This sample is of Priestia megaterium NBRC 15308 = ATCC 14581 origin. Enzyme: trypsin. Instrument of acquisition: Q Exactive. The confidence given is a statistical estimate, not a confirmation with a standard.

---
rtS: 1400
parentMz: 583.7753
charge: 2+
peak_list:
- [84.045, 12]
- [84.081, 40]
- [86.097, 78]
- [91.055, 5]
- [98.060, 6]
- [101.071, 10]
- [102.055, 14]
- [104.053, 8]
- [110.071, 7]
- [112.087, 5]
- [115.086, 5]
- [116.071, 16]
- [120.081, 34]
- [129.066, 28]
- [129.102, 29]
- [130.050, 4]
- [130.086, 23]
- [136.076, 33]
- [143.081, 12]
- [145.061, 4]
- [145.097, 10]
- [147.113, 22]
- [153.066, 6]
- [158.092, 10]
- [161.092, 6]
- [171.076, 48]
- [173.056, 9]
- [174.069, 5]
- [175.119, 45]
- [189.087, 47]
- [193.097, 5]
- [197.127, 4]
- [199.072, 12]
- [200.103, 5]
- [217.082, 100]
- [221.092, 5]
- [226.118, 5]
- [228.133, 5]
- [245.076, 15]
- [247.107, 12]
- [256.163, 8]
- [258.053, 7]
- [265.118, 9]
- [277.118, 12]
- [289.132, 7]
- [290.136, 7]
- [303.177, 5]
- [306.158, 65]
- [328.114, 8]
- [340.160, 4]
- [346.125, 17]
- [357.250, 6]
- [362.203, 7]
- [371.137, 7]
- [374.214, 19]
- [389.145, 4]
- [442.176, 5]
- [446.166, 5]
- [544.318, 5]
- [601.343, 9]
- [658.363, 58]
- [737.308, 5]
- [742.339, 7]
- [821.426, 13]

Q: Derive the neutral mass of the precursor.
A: The calculation (m/z − 1.00728) × 2 returns 1165.536 Da.

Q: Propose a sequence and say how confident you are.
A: TDEYGGGLAQR, probability 99%

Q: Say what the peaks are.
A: {"175.119": "y1+", "303.177": "y2+", "374.214": "y3+", "544.318": "y5+", "601.343": "y6+", "658.363": "y7+", "821.426": "y8+", "217.082": "b2+", "346.125": "b3+", "158.092": "y1-NH3+", "199.072": "b2-H2O+", "328.114": "b3-H2O+", "189.087": "a2+", "193.097": "internal YG-CO", "200.103": "internal AQ", "221.092": "internal YG", "228.133": "internal GGL", "245.076": "internal DE", "84.045": "immonium E-H2O", "86.097": "immonium L/I", "101.071": "immonium Q", "102.055": "immonium E", "112.087": "immonium R-NH3", "136.076": "immonium Y"}